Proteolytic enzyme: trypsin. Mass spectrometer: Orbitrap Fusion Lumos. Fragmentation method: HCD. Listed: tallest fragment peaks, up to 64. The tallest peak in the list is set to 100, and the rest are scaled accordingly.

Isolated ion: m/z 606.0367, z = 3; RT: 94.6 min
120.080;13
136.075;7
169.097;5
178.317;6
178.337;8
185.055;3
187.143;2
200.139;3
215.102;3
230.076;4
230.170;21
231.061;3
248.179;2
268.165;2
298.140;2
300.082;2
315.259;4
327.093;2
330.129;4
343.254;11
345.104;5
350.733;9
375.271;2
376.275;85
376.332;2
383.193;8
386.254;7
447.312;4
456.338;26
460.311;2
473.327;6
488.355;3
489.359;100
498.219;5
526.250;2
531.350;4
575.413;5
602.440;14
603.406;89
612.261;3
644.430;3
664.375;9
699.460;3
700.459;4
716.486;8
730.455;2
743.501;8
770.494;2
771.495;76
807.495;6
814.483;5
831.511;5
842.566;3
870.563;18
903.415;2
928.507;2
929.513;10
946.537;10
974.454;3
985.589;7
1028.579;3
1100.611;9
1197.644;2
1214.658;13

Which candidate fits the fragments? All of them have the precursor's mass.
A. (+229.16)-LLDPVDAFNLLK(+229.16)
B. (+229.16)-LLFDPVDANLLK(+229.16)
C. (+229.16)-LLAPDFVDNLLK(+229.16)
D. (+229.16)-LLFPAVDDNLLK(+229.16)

Answer: D
A count of matched b and y ions gives 8 for A, 9 for B, 10 for C and 15 for D.

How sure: 99%
Annotation: Imm-F 120.080, internal-PA 169.097, internal-VD 215.102, internal-DN 230.076, tag ion 230.170, internal-DD 231.061, internal-PAV 268.165, a1 315.259, internal-VDD 330.129, b1 343.254, internal-DDN 345.104, y1 376.275, internal-PAVD 383.193, b2 456.338, y2 489.359, internal-PAVDD 498.219, a3 575.413, y3 602.440, b3 603.406, internal-PAVDDN 612.261, y4-NH3 699.460, b4 700.459, y4 716.486, a5 743.501, b5 771.495, y5-NH3 814.483, y5 831.511, a6 842.566, b6 870.563, y6-NH3 929.513, y6 946.537, b7 985.589, y7-NH3 1028.579, b8 1100.611, b9-NH3 1197.644, b9 1214.658